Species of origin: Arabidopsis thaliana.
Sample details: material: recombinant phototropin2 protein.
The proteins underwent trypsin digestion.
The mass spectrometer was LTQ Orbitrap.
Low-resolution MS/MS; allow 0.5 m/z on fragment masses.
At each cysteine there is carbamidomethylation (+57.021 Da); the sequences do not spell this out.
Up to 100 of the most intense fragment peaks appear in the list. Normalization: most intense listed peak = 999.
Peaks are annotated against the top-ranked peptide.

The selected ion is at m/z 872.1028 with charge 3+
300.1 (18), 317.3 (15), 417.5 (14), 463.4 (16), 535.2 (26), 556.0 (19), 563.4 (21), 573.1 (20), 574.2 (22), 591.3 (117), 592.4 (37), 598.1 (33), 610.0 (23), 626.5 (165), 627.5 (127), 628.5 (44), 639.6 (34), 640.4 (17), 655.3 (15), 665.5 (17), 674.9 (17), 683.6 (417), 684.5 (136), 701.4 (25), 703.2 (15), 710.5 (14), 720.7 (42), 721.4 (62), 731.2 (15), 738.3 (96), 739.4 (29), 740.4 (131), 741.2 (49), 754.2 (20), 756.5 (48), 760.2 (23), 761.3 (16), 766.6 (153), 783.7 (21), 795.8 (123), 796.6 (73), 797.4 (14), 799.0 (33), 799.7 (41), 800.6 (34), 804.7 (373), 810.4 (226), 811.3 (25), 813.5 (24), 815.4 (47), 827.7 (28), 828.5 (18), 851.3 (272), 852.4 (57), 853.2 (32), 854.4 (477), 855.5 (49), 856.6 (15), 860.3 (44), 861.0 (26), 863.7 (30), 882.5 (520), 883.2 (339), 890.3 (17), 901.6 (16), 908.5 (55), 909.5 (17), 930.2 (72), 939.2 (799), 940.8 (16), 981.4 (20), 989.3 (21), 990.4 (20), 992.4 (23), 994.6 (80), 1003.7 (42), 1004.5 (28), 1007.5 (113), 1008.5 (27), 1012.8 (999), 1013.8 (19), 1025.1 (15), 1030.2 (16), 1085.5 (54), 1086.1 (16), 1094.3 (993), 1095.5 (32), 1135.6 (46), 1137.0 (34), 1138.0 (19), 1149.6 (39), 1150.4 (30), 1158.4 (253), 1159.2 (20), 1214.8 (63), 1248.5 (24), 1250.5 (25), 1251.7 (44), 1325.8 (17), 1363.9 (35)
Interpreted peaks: 756.5 (y6) | 992.4 (y8) | 1251.7 (y11) | 683.6 (y12 2+) | 740.4 (y13 2+) | 804.7 (y14 2+) | 854.4 (y15 2+) | 882.5 (y16 2+) | 939.2 (y17 2+) | 1012.8 (y18 2+) | 1094.3 (y19 2+) | 1158.4 (y20 2+) | 1214.8 (y21 2+) | 810.4 (y21 3+) | 591.3 (b5) | 738.3 (b6) | 851.3 (b7) | 908.5 (b8) | 1007.5 (b9) | 1135.6 (b10) | 1363.9 (b12) | 994.6 (b18 2+) | 766.6 (y20-H2O 3+) | 626.5 (y11 2+ or y17 3+) | 795.8 (y14-H2O 2+ or y14-NH3 2+) | 592.4 (b5 iso1) | 852.4 (b7 iso1) | 909.5 (b8 iso1) | 1008.5 (b9 iso1)
Candidate: GELQYFIGVQLDGSDHVEPLQNR (prob. 99%)
Modified residues: none; Chemical formula: C115H176N32O38; Calculated mass: 2613.2823 Da; Error: +1.6 ppm; Share of listed intensity explained: 73%; Precursor neutral mass: 2613.287 Da; Order not fixed by the main ion series: G1-E2, G13-D15, H16-V17, P19-R23